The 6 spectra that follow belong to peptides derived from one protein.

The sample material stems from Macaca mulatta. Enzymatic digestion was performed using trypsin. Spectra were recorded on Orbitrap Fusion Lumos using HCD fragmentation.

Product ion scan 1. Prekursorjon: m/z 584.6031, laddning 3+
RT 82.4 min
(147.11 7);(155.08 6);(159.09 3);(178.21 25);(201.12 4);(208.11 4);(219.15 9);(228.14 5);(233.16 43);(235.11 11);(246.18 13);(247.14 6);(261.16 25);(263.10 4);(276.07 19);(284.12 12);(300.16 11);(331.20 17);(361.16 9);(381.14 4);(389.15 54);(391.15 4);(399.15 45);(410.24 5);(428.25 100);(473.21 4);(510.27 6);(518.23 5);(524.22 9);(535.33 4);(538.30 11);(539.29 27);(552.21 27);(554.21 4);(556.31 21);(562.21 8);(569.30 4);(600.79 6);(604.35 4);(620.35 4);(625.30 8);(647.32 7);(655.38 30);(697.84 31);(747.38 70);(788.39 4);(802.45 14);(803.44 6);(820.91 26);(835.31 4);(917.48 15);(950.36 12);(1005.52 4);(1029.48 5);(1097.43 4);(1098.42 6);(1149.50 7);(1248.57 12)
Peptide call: C(cam)DIYPGEDFVQPPSK, very strong, 99%
Labelled peaks:
147.11,y1
155.08,internal-PG
219.15,internal-FV-CO
228.14,internal-VQ
235.11,internal-DF-CO
247.14,internal-FV
263.10,internal-DF
276.07,b2
284.12,internal-PGE
331.20,y3
361.16,a3
389.15,b3
399.15,internal-PGED
410.24,y4-H2O
428.25,y4
524.22,a4
538.30,y5-H2O
539.29,y5-NH3
552.21,b4
556.31,y5
600.79,y11^2
655.38,y6
802.45,y7
917.48,y8
950.36,b8
1097.43,b9

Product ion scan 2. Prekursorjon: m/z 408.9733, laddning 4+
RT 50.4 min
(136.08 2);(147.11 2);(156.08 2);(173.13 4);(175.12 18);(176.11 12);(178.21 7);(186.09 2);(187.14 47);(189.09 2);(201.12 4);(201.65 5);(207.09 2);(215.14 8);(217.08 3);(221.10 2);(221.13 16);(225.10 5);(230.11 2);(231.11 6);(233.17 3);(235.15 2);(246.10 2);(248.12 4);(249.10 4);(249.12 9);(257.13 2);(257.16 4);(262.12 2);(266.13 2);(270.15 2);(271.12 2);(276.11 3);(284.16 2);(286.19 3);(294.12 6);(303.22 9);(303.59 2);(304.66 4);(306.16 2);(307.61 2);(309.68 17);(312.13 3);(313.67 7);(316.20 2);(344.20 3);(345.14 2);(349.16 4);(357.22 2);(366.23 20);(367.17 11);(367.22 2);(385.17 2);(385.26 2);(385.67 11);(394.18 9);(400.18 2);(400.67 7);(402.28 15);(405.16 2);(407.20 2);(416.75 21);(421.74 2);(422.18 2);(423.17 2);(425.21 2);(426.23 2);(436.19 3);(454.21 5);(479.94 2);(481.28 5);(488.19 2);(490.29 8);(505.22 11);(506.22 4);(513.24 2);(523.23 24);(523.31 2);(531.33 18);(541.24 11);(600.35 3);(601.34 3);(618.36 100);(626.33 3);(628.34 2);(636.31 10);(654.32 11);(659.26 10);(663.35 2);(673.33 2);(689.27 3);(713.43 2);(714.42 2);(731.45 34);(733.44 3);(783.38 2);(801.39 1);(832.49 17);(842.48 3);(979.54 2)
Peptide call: TQHSSLFTLSEVKR, very strong, 99%
Labelled peaks:
173.13,internal-SL-CO
175.12,y1
187.14,internal-TL-CO
189.09,internal-SE-CO
201.12,internal-SL
201.65,y3^2
207.09,internal-HS-H2O
215.14,internal-TL
217.08,internal-SE
221.13,internal-FT-CO
225.10,internal-HS
230.11,b2
231.11,internal-FT-H2O
249.12,internal-FT
257.16,y4-H2O^2
262.12,b5-H2O^2
266.13,internal-QH
271.12,b5^2
286.19,y2-NH3
294.12,internal-HSS-H2O
303.22,y2
309.68,y5^2
312.13,internal-HSS
349.16,b3-H2O
357.22,y6-H2O^2
366.23,y6^2
367.17,b3
385.26,y3-NH3
402.28,y3
416.75,y7^2
425.21,internal-HSSL
436.19,b4-H2O
454.21,b4
481.28,y8-H2O^2
490.29,y8^2
513.24,a5
523.23,b5-H2O
531.33,y4
541.24,b5
600.35,y5-H2O
618.36,y5
626.33,a6
636.31,b6-H2O
654.32,b6
713.43,y6-H2O
714.42,y6-NH3
731.45,y6
783.38,b7-H2O
801.39,b7
832.49,y7

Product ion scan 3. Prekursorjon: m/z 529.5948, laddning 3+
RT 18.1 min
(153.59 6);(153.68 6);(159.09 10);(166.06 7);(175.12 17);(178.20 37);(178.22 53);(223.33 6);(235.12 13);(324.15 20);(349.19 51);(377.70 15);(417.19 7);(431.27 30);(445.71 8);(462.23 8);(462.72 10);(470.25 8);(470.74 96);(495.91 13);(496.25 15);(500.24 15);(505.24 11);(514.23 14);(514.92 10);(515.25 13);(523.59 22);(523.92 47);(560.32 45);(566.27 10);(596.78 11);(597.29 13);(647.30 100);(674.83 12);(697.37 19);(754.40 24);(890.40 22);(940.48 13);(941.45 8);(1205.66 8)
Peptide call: THRHDWGHEKQR, very strong, 99%
Labelled peaks:
159.09,imm(W)
175.12,y1
324.15,b5^2
349.19,y5^2
377.70,y6^2
417.19,b6^2
431.27,y3
445.71,b7^2
462.23,y7-NH3^2
470.74,y7^2
495.91,y11^3
496.25,y11^3 isotope
505.24,b8-H2O^2
514.23,b8^2
515.25,b4-NH3
523.59,p-H2O^3
523.92,p-NH3^3
560.32,y4
596.78,y9^2
647.30,b5
674.83,y10^2
697.37,y5
754.40,y6
890.40,b7
940.48,y7

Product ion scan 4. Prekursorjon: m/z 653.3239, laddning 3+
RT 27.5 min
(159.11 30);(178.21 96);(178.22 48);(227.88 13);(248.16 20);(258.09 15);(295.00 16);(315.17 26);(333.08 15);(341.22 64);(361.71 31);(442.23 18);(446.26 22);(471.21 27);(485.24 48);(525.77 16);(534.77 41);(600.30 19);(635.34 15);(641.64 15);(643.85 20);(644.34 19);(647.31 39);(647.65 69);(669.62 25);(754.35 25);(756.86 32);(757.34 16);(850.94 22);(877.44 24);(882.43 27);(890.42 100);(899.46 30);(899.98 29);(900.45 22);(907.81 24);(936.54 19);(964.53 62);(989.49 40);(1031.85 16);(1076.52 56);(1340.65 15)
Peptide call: C(cam)PGRPWKSVSENNPTTK, very strong, 99%
Labelled peaks:
248.16,y2
258.09,b2
446.26,y4
471.21,b4
485.24,b8^2
525.77,b9-H2O^2
534.77,b9^2
647.31,p-H2O^3
647.65,p-NH3^3
754.35,b6
756.86,b13^2
850.94,y15^2
882.43,b7
890.42,y8
899.46,y16^2
989.49,y9
1076.52,y10

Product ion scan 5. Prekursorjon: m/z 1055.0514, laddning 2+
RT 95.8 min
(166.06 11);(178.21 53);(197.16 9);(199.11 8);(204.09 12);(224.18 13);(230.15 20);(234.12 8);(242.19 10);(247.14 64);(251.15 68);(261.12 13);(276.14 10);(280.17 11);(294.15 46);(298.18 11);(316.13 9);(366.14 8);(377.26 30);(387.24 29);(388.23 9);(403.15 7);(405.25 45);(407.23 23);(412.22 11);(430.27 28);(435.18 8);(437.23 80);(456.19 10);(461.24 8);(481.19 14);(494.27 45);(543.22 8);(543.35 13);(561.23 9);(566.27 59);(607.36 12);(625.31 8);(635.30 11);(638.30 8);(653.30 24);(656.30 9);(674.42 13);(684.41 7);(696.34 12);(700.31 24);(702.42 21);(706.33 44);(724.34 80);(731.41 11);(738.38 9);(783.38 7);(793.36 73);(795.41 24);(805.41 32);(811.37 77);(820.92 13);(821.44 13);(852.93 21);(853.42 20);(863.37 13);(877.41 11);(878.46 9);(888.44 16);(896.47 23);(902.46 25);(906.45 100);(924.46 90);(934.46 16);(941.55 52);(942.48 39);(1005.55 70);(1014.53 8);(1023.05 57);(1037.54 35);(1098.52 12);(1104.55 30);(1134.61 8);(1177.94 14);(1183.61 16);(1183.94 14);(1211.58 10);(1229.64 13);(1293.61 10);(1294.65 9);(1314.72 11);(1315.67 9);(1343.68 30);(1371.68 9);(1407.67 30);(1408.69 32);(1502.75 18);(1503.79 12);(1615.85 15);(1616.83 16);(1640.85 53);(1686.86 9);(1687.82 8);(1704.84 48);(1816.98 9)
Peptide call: KIYPTVNC(cam)QPLGMISLM(ox)K, very strong, 99%
Labelled peaks:
224.18,b2-H2O
230.15,y2-CH4SO
242.19,b2
276.14,y2-H2O
280.17,internal-PTV-H2O
294.15,y2
298.18,internal-PTV
377.26,a3
387.24,b3-H2O
405.25,b3
407.23,y3
412.22,internal-PTVN
430.27,y4-CH4SO
461.24,internal-YPTV
494.27,y4
543.35,y5-CH4SO
607.36,y5
684.41,b6-H2O
700.31,internal-PTVNC(cam)Q
702.42,b6
731.41,y7-CH4SO
738.38,y6
795.41,y7
820.92,y15-CH4SO^2
852.93,y15^2
902.46,y16-CH4SO^2
934.46,y16^2
941.55,y9-CH4SO
1005.55,y9
1023.05,p-CH4SO^2
1104.55,b9
1183.61,b10-H2O
1229.64,y11-CH4SO
1343.68,y12-CH4SO
1407.67,y12
1502.75,b13
1615.85,b14
1640.85,y15-CH4SO
1686.86,y15-H2O
1687.82,y15-NH3
1704.84,y15

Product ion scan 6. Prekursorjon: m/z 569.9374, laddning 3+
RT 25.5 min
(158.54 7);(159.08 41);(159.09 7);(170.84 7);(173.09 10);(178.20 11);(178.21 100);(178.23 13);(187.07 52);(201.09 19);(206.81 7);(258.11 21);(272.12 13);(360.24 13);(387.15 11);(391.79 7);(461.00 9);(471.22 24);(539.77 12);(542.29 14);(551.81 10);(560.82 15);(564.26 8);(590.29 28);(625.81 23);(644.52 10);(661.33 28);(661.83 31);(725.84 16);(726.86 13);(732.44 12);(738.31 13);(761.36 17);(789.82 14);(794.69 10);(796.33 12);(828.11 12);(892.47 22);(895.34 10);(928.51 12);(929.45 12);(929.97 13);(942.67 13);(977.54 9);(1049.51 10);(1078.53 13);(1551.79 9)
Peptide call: DAAEAATGEC(cam)TATVGKR, very strong, 99%
Labelled peaks:
159.08,a2
173.09,internal-AT
187.07,b2
201.09,internal-AE
258.11,b3
272.12,internal-AAE
360.24,y3
387.15,b4
539.77,y10^2
564.26,p-NH3^3
590.29,y11^2
625.81,y12^2
661.33,y13^2
661.83,y13^2 isotope
725.84,y14^2
732.44,y7
761.36,y15^2
892.47,y8
1078.53,y10

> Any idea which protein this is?
Cystatin kininogen-type domain-containing protein (KNG1, G7MK69).

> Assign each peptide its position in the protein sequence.
DAAEAATGECTATVGKR (98-114), TQHSSLFTLSEVKR (171-184), CDIYPGEDFVQPPSK (248-262), KIYPTVNCQPLGMISLMK (363-380), THRHDWGHEKQR (426-437), CPGRPWKSVSENNPTTK (614-630).

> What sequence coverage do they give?
14% (93 of 644 residues).